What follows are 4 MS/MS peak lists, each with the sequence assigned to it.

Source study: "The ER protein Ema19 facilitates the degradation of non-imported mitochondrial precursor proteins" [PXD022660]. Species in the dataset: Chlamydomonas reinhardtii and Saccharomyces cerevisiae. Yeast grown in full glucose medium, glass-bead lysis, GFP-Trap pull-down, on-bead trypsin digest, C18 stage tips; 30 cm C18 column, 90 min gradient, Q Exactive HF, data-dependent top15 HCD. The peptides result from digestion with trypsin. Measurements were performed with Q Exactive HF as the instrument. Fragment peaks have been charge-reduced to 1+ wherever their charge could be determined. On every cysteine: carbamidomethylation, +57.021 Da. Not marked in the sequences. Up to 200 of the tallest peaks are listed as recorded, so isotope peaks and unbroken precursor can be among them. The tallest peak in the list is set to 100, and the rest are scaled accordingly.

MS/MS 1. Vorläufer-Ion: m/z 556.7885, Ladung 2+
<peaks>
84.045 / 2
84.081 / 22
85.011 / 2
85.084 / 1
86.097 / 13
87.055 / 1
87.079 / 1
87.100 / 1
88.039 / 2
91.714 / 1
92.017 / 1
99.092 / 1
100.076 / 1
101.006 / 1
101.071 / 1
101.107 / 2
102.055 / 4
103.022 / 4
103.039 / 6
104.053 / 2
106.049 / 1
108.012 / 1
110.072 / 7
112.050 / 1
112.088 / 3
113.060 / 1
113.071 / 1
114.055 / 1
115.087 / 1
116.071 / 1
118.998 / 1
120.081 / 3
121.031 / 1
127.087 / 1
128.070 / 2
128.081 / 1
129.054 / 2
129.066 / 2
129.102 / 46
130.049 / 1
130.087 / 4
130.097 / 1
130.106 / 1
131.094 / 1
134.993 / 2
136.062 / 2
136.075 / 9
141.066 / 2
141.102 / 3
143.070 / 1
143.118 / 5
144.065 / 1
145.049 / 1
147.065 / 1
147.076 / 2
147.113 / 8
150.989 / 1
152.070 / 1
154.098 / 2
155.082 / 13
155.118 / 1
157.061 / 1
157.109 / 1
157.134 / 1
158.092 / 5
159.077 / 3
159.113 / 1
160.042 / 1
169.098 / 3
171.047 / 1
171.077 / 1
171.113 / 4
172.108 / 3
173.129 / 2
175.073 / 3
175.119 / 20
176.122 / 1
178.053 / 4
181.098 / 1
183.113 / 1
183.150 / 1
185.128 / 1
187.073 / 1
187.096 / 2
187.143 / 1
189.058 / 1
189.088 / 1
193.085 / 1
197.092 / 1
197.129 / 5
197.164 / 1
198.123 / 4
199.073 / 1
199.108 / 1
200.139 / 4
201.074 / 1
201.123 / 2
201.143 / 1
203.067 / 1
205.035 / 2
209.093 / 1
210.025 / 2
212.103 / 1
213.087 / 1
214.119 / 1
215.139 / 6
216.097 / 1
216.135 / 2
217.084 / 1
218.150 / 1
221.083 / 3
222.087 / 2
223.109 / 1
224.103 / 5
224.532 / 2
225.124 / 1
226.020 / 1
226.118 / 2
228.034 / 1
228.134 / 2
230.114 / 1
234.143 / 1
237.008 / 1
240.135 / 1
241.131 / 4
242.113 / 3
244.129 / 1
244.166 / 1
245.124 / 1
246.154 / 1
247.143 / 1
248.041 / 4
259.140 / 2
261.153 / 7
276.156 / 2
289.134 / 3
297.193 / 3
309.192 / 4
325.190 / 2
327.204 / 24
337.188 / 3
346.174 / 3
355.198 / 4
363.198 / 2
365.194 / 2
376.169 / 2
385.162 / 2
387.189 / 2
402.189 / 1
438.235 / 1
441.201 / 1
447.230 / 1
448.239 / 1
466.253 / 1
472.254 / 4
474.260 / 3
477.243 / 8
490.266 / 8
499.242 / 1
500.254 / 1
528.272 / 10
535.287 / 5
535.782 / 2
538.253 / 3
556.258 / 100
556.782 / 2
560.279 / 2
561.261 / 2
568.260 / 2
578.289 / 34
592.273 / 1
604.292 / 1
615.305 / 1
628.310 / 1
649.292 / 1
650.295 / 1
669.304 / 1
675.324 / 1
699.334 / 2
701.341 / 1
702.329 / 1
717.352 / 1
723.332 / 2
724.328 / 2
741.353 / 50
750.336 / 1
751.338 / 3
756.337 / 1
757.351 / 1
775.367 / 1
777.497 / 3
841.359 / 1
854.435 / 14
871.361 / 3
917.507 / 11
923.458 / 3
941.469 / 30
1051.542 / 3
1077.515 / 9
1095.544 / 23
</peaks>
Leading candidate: [Carbamyl]-KSLYTNTSR
Certainty: 0.90
Could also be: none
Peaks accounted for: 175.12 -> y1, 363.20 -> y3, 477.24 -> y4, 578.29 -> y5, 741.35 -> y6, 854.44 -> y7, 941.47 -> y8, 172.11 -> b1, 259.14 -> b2, 535.29 -> b4, 157.11 -> y1-H2O, 158.09 -> y1-NH3, 245.12 -> y2-NH3, 346.17 -> y3-NH3, 560.28 -> y5-H2O, 561.26 -> y5-NH3, 724.33 -> y6-NH3, 923.46 -> y8-H2O, 241.13 -> b2-H2O, 242.11 -> b2-NH3, 355.20 -> b3-NH3, 84.08 -> immonium K-NH3, 86.10 -> immonium L/I, 87.06 -> immonium N, 101.11 -> immonium K, 112.09 -> immonium R-NH3, 136.08 -> immonium Y, 85.08 -> immonium K-NH3 M+1, 87.10 -> immonium L/I M+1, 176.12 -> y1 M+1

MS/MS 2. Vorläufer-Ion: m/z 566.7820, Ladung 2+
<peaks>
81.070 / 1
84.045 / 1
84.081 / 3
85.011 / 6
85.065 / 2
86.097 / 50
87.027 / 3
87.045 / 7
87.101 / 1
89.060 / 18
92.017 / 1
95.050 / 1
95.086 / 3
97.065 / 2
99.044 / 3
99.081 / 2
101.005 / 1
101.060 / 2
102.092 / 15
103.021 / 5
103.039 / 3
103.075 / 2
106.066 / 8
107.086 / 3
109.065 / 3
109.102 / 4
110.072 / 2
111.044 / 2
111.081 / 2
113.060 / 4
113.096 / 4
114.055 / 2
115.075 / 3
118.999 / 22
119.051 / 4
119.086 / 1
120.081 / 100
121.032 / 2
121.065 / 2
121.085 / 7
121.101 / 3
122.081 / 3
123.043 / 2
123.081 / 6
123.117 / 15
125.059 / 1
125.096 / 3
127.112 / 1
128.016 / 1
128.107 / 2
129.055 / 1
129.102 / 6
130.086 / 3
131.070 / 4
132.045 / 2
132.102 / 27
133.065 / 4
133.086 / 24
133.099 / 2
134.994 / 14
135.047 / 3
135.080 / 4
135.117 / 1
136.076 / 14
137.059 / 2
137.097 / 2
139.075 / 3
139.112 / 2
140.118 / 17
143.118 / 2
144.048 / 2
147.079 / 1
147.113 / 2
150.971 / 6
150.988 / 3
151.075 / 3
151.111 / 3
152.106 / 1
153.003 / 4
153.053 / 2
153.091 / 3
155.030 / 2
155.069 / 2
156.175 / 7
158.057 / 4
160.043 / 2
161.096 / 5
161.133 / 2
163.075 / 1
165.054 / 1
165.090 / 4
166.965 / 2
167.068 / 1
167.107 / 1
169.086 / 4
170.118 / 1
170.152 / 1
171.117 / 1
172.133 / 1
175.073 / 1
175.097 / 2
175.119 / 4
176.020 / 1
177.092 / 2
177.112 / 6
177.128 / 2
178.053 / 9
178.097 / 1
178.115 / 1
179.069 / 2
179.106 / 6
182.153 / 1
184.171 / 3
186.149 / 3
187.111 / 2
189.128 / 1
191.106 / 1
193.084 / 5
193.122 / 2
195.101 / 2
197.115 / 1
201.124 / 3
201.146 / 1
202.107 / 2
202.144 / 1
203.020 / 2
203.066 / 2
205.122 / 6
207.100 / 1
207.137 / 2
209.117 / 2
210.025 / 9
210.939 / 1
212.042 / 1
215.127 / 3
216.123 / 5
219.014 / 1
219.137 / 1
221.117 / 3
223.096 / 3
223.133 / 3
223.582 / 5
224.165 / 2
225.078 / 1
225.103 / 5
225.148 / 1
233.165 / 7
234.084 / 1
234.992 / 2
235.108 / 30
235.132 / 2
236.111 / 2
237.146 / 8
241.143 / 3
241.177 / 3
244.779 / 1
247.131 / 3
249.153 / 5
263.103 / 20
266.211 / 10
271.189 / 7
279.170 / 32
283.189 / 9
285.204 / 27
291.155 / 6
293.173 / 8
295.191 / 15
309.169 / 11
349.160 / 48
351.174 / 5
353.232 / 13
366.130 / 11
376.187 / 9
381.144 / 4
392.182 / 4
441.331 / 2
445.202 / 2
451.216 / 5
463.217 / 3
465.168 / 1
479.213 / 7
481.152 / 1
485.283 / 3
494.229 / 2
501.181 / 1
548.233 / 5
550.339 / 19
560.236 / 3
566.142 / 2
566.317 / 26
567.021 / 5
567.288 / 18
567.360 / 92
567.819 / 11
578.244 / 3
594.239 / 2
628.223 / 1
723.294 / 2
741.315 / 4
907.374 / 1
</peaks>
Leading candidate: DFLSDYIFL
Certainty: 0.85
Could also be: other (0.15)
Peaks accounted for: 132.10 -> y1, 279.17 -> y2, 263.10 -> b2, 376.19 -> b3, 463.22 -> b4, 578.24 -> b5, 741.32 -> b6, 560.24 -> b5-H2O, 723.29 -> b6-H2O, 235.11 -> a2, 366.13 -> internal-SDY, 392.18 -> internal-DYI, 479.21 -> internal-LSDY, 86.10 -> immonium L/I, 120.08 -> immonium F, 136.08 -> immonium Y, 87.10 -> immonium L/I M+1, 121.09 -> immonium F M+1, 236.11 -> a2 M+1

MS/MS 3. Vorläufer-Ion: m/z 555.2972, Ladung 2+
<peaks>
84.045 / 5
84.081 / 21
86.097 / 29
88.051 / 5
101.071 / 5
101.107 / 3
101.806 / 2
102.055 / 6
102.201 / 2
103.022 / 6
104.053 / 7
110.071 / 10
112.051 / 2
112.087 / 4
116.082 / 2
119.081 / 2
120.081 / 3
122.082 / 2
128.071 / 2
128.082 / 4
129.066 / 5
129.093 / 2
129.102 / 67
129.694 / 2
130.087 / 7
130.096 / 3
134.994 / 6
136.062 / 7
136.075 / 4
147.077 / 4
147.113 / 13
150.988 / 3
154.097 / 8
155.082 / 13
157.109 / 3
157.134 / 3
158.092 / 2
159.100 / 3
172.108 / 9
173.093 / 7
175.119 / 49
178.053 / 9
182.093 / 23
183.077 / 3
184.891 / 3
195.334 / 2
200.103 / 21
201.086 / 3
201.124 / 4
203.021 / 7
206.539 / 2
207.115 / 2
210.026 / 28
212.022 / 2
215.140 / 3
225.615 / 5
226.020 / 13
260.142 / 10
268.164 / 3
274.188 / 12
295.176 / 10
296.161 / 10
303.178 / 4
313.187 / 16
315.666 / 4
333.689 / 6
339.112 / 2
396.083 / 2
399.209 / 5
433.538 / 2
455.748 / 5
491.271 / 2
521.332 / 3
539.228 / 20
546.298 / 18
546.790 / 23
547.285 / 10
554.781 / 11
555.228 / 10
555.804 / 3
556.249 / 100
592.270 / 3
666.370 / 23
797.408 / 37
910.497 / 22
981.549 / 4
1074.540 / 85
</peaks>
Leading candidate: QAIMKPHER
Certainty: 0.99
Could also be: none
Peaks accounted for: 175.12 -> y1, 666.37 -> y5, 333.69 -> y5^2+, 797.41 -> y6, 399.21 -> y6^2+, 910.50 -> y7, 455.75 -> y7^2+, 491.27 -> y8^2+, 200.10 -> b2, 313.19 -> b3, 157.11 -> y1-H2O, 158.09 -> y1-NH3, 182.09 -> b2-H2O, 183.08 -> b2-NH3, 295.18 -> b3-H2O, 296.16 -> b3-NH3, 101.07 -> a1, 172.11 -> a2, 546.30 -> parent-H2O^2+, 546.79 -> parent-NH3^2+, 260.14 -> internal-MK, 84.05 -> immonium E-H2O, 84.08 -> immonium K-NH3, 86.10 -> immonium L/I, 101.11 -> immonium K, 102.06 -> immonium E, 104.05 -> immonium M, 110.07 -> immonium H, 112.09 -> immonium R-NH3

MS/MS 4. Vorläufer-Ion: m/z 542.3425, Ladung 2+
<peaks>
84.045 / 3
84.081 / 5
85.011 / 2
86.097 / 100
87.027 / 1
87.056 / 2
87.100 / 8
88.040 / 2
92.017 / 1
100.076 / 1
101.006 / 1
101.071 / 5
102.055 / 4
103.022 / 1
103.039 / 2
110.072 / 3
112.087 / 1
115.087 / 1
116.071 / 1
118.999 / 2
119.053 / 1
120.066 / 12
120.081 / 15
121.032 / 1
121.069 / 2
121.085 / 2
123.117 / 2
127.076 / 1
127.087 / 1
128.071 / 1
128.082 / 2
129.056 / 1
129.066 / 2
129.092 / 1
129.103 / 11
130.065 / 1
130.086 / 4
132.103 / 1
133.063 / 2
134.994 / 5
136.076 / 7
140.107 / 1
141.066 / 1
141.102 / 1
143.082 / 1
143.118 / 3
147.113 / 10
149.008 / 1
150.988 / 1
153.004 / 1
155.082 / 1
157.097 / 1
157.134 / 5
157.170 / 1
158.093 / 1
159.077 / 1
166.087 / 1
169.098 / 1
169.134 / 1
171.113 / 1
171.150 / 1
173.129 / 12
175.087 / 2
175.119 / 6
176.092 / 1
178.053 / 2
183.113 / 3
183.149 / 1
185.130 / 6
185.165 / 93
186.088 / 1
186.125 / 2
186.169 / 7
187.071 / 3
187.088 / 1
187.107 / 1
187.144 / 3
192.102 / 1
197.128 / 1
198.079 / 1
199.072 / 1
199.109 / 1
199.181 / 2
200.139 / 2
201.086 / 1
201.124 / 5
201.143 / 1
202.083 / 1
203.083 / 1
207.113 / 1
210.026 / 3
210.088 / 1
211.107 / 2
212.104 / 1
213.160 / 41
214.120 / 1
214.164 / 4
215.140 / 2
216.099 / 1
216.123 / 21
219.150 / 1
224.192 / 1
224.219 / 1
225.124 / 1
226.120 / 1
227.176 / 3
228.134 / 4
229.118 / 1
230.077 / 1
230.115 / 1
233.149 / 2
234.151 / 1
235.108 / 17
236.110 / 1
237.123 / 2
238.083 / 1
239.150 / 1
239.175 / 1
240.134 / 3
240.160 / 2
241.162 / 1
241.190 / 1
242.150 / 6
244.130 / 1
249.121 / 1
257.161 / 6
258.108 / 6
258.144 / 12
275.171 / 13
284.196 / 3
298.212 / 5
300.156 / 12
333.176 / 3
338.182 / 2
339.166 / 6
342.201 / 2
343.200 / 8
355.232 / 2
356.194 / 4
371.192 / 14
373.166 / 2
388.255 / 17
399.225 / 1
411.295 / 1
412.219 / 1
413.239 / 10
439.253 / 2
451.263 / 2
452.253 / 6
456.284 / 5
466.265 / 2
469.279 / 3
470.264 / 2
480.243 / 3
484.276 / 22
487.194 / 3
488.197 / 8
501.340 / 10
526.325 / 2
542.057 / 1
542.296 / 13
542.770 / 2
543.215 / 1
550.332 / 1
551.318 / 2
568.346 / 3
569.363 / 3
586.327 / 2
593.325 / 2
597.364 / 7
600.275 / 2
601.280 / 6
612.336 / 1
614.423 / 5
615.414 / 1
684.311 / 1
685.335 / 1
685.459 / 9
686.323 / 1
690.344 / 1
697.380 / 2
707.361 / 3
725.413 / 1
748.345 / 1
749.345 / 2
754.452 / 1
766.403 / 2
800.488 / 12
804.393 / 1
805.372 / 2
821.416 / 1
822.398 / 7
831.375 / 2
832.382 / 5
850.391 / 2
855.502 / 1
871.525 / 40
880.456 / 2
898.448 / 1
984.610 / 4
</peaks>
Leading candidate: VLADALLIQK
Certainty: 0.99
Could also be: none
Peaks accounted for: 147.11 -> y1, 275.17 -> y2, 388.26 -> y3, 501.34 -> y4, 614.42 -> y5, 685.46 -> y6, 800.49 -> y7, 871.53 -> y8, 984.61 -> y9, 213.16 -> b2, 284.20 -> b3, 399.23 -> b4, 470.26 -> b5, 129.10 -> y1-H2O, 130.09 -> y1-NH3, 257.16 -> y2-H2O, 258.14 -> y2-NH3, 452.25 -> b5-H2O, 185.17 -> a2, 157.13 -> internal-LA-CO, 159.08 -> internal-AD-CO, 185.13 -> internal-LA, 187.07 -> internal-AD, 199.18 -> internal-LL-CO, 227.18 -> internal-LL, 242.15 -> internal-IQ, 258.11 -> internal-ADA, 298.21 -> internal-ALL, 300.16 -> internal-LAD, 355.23 -> internal-LIQ, 371.19 -> internal-LADA, 411.30 -> internal-ALLI, 413.24 -> internal-DALL, 84.05 -> immonium Q-NH3, 84.08 -> immonium K-NH3, 86.10 -> immonium L/I, 88.04 -> immonium D, 101.07 -> immonium Q, 87.10 -> immonium L/I M+1, 186.17 -> a2 M+1, 214.16 -> b2 M+1